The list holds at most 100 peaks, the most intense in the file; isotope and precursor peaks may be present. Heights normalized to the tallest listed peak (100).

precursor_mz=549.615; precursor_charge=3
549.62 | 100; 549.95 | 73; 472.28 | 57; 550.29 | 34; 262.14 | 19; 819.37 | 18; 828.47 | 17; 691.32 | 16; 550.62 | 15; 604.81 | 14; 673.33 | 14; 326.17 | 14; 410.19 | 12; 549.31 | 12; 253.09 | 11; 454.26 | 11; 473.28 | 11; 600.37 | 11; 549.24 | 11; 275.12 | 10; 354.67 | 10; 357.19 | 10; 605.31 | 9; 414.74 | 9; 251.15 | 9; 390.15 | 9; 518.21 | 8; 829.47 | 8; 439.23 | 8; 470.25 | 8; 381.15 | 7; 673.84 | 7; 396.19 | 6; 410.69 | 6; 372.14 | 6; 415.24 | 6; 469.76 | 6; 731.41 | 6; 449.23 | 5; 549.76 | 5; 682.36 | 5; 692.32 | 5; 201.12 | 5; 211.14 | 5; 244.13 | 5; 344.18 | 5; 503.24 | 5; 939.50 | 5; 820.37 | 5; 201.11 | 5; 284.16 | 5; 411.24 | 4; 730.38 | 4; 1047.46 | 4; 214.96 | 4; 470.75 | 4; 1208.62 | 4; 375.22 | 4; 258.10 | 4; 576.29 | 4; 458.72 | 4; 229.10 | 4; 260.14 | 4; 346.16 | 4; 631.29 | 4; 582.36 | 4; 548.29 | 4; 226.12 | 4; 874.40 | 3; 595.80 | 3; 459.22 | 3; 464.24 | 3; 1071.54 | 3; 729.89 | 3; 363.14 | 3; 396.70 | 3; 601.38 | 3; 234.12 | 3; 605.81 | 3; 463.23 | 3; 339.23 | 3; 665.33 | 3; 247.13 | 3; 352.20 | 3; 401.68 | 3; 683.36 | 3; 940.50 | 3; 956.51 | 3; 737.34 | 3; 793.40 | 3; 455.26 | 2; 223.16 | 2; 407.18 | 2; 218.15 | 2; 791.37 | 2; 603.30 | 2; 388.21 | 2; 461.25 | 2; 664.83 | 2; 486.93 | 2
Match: STIHHDQPMKPLDK, probability 0.99
Matched intensity: 52%
Measured neutral mass: 1645.823 Da
Termini: one end was not made by the enzyme
What each peak is: internal QP (226.12); internal PM (229.10); y2-H2O (244.13); internal IH (251.15); internal MK (260.14); y2 (262.14); b3-H2O (284.16); internal PLD (326.17); b6++ (346.16); internal TIH (352.20); y3 (375.22); internal HDQ (381.15); internal IHH (388.21); internal HHD (390.15); b7-NH3++ (401.68); b7++ (410.19); b7++ isotope (410.69); y7++ (414.74); y7++ isotope (415.24); b4 (439.23); y11+++ (449.23); y4-H2O (454.26); y4-H2O isotope (455.26); b8++ (458.72); b8++ isotope (459.22); y8-H2O++ (469.76); y8-NH3++ (470.25); y8-NH3++ isotope (470.75); y4 (472.28); y4 isotope (473.28); internal HHDQ (518.21); a5 (548.29); b5 (576.29); y5-H2O (582.36); y10-H2O++ (595.80); y5 (600.37); y10++ (604.81); y10++ isotope (605.31); y10++ 2nd isotope (605.81); y11-NH3++ (664.83); y11-NH3++ isotope (665.33); y11++ (673.33); internal PMKPLD (682.36); internal PMKPLD isotope (683.36); b6 (691.32); b6 isotope (692.32); y12++ (729.89); y6 (731.41); b7 (819.37); b7 isotope (820.37); y7 (828.47); y7 isotope (829.47); y8-NH3 (939.50); y8-NH3 isotope (940.50); y8 (956.51); b9 (1047.46); y9 (1071.54); y10 (1208.62)

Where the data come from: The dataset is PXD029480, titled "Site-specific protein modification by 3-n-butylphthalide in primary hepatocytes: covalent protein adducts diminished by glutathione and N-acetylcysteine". Sample from Rattus norvegicus. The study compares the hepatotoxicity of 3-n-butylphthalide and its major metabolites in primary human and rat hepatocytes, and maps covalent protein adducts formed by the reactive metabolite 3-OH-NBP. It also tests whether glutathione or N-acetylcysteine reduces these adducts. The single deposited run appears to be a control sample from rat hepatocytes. The proteins were cleaved with trypsin. MS/MS acquired on Q Exactive HF-X.